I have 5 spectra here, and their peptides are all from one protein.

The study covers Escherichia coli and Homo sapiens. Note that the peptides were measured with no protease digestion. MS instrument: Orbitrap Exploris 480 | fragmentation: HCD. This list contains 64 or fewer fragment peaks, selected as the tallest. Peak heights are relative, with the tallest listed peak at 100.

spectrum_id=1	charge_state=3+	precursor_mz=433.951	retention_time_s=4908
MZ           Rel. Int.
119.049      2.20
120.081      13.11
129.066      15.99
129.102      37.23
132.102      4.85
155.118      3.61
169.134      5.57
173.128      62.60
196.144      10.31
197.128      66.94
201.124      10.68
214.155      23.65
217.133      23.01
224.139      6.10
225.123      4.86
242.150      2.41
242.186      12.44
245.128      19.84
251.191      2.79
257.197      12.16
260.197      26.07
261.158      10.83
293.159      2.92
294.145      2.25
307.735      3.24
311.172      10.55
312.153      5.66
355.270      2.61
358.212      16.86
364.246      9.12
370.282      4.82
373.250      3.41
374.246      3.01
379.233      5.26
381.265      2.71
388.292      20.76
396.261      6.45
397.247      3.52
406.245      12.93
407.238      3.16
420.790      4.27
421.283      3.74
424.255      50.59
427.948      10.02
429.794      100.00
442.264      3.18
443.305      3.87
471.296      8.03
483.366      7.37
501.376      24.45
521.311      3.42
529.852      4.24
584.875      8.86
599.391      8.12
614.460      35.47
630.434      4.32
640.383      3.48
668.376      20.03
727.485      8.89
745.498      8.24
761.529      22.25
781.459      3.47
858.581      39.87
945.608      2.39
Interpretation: QISIPFLLKKL
Posterior probability: 99%
Identified fragments: y1 (132.102), y2 (260.197), y3 (388.292), y4 (501.376), y4++ (251.191), y5 (614.460), y5++ (307.735), y6 (761.529), y6++ (381.265), y7 (858.581), y7++ (429.794), y9++ (529.852), b2 (242.150), b4 (442.264), b10++ (584.875), y2-H2O (242.186), y3-H2O (370.282), y4-H2O (483.366), y7-NH3++ (421.283), b2-H2O (224.139), b2-NH3 (225.123), b3-H2O (311.172), b3-NH3 (312.153), b4-H2O (424.255), b5-H2O (521.311), b6-H2O (668.376), b7-H2O (781.459), a2 (214.155), prec-H2O+++ (427.948), int. IS-CO (173.128), int. IS (201.124), int. PF-CO (217.133), int. PF (245.128), int. KK (257.197), int. FL (261.158), int. LLK (355.270), int. IPF (358.212), int. FLL (374.246), int. IPFL (471.296), int. PFLLK (599.391), int. PFLLKK (727.485), imm(F) (120.081)

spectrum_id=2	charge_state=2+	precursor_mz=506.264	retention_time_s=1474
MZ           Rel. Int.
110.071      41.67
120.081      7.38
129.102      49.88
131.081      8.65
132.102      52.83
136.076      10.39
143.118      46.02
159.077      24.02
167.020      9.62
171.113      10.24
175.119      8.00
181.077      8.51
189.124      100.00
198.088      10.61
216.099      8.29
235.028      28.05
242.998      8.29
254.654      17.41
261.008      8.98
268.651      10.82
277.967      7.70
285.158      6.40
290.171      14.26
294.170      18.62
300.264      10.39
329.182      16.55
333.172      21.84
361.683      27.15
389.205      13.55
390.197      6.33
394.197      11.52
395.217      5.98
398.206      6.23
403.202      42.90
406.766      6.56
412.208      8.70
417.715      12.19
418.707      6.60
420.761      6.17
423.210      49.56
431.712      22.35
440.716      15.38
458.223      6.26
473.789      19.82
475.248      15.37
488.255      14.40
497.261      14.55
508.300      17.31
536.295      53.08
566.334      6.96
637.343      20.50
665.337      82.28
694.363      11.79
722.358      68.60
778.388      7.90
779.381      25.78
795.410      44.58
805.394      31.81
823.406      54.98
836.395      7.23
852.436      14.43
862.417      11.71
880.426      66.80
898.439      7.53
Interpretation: RHEIEGTGL
Posterior probability: 99%
Identified fragments: y1 (132.102), y2 (189.124), y3 (290.171), b2 (294.170), b3 (423.210), b4 (536.295), b4++ (268.651), b5 (665.337), b5++ (333.172), b6 (722.358), b6++ (361.683), b7 (823.406), b7++ (412.208), b8 (880.426), b8++ (440.716), y2-H2O (171.113), y4-H2O (329.182), y5-H2O (458.223), b7-H2O (805.394), b7-H2O++ (403.202), b8-H2O (862.417), b8-H2O++ (431.712), a3 (395.217), a4 (508.300), a5 (637.343), a6 (694.363), a7 (795.410), a8 (852.436), prec-H2O++ (497.261), int. GT-CO (131.081), int. GT (159.077), int. GTG-H2O (198.088), int. GTG (216.099), imm(H) (110.071)

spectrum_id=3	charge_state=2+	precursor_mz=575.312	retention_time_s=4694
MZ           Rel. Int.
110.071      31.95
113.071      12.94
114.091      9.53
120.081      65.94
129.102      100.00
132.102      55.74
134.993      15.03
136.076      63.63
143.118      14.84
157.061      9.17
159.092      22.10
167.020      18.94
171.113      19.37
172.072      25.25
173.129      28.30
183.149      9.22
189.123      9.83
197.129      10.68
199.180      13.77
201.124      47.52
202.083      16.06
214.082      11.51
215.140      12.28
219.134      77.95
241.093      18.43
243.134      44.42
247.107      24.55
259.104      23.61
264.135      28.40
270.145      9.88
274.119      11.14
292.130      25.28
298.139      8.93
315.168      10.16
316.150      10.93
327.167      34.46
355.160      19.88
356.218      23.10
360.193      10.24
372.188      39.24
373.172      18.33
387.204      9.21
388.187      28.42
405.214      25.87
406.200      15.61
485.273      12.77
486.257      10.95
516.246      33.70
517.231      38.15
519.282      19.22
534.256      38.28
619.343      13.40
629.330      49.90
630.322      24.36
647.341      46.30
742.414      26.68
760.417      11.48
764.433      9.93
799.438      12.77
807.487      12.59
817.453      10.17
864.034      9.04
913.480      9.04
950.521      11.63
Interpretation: QYLELIGNSL
Posterior probability: 99%
Identified fragments: y1 (132.102), y2 (219.134), b2 (292.130), b3 (405.214), b4 (534.256), b5 (647.341), b6 (760.417), b7 (817.453), y1-H2O (114.091), y2-H2O (201.124), y3-H2O (315.168), y3-NH3 (316.150), y4-H2O (372.188), y4-NH3 (373.172), y5-H2O (485.273), y5-NH3 (486.257), b2-H2O (274.119), b3-H2O (387.204), b3-NH3 (388.187), b4-H2O (516.246), b4-NH3 (517.231), b5-H2O (629.330), b6-H2O (742.414), b7-H2O (799.438), b8-H2O (913.480), a2 (264.135), a5 (619.343), int. IG-CO (143.118), int. IG (171.113), int. GN (172.072), int. NS (202.083), int. LE-CO (215.140), int. GNS-H2O (241.093), int. LE (243.134), int. GNS (259.104), int. LEL (356.218), int. YLE (406.200), int. YLEL (519.282), imm(Y) (136.076)

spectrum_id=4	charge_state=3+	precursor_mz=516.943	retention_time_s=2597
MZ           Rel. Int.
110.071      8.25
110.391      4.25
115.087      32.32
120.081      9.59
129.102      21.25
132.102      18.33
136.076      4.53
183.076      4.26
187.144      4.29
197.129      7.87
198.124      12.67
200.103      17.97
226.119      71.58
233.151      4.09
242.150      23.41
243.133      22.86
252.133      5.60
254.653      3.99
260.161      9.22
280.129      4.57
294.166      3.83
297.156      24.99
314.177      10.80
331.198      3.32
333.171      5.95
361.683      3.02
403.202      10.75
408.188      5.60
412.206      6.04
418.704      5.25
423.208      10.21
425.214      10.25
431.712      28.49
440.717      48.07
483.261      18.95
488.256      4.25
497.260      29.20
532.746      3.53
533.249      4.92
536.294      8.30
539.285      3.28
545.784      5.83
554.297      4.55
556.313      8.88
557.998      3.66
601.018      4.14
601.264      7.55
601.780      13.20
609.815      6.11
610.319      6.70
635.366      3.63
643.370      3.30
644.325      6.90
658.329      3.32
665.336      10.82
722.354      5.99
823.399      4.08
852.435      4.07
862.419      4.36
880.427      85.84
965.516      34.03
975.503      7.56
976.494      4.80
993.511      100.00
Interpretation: RHEIEGTGLPQAQL
Posterior probability: 99%
Identified fragments: y1 (132.102), y2 (260.161), y3 (331.198), y5 (556.313), b2 (294.166), b3 (423.208), b4 (536.294), b5 (665.336), b5++ (333.171), b6 (722.354), b6++ (361.683), b7 (823.399), b7++ (412.206), b8 (880.427), b8++ (440.717), b9 (993.511), b9++ (497.260), b10++ (545.784), b11++ (609.815), y2-H2O (242.150), y2-NH3 (243.133), y5-NH3 (539.285), b7-H2O++ (403.202), b8-H2O (862.419), b8-H2O++ (431.712), b9-H2O (975.503), b9-NH3 (976.494), b9-H2O++ (488.256), a8 (852.435), a9 (965.516), int. PQ-CO (198.124), int. QA (200.103), int. PQ (226.119), int. PQA (297.156), int. PQAQ (425.214), imm(H) (110.071), b11++ iso1 (610.319)

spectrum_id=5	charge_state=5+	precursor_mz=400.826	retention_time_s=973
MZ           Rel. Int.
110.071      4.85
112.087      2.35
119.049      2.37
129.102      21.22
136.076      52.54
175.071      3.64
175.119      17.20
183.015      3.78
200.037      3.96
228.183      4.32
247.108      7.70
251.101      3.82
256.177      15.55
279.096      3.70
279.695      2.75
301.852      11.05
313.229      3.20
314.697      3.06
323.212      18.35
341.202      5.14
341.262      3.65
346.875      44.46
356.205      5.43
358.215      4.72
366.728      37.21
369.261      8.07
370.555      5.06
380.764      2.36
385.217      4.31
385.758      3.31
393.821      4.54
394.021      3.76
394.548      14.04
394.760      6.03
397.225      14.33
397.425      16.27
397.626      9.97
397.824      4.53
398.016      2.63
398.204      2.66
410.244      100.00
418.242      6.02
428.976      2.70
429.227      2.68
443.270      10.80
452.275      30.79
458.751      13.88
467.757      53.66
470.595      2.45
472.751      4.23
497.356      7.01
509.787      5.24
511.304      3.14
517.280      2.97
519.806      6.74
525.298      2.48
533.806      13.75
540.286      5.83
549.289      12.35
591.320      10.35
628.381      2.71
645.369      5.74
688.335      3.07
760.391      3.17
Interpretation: RVLKKYDYDSSSVRKR
Posterior probability: 99%
Identified fragments: y1 (175.119), y4++ (279.695), y5++ (323.212), y6++ (366.728), y7++ (410.244), y8++ (467.757), y9++ (549.289), y11++ (688.335), b2 (256.177), b3 (369.261), b4 (497.356), b5++ (313.229), b6++ (394.760), b7++ (452.275), b7+++ (301.852), b8++ (533.806), b8+++ (356.205), b9++ (591.320), b9+++ (394.548), y5-NH3++ (314.697), y6-NH3++ (358.215), y8-H2O++ (458.751), y9-H2O++ (540.286), b6-H2O++ (385.758), b7-H2O++ (443.270), b8-NH3++ (525.298), a2 (228.183), prec-H2O^5 (397.225), prec-NH3^5 (397.425), int. SS (175.071), int. YD-CO (251.101), int. YD (279.096), imm(R-NH3) (112.087), imm(Y) (136.076), prec-NH3^5 iso1 (397.626), prec-NH3^5 iso2 (397.824)

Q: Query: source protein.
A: Protein Niban 2 (NIBAN2, Q96TA1, Homo sapiens).

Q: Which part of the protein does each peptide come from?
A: RHEIEGTGL (45-53), RHEIEGTGLPQAQL (45-58), QYLELIGNSL (130-139), RVLKKYDYDSSSVRKR (475-490), QISIPFLLKKL (498-508).

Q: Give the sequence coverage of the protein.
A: That is 51 of 746 residues, so 7%.